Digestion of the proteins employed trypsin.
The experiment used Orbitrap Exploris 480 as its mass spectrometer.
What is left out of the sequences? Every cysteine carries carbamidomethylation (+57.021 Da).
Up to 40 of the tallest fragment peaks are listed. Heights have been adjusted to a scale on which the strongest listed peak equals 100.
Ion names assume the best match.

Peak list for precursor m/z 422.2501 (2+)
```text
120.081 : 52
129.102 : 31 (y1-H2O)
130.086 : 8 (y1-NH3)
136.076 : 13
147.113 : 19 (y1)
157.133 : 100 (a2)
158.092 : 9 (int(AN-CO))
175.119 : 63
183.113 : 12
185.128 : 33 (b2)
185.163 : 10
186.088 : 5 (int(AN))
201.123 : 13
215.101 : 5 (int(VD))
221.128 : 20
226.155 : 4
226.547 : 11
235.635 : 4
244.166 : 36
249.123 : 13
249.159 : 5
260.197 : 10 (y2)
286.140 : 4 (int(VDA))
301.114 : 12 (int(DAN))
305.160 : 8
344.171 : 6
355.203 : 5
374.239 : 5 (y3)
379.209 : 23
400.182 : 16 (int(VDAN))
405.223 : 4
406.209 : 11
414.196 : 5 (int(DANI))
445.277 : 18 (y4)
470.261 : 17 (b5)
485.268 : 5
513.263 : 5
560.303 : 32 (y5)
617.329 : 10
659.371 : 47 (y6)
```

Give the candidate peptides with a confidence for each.
1. ALVDANIK [0.99]

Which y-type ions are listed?
y1, y2, y3, y4, y5 and y6.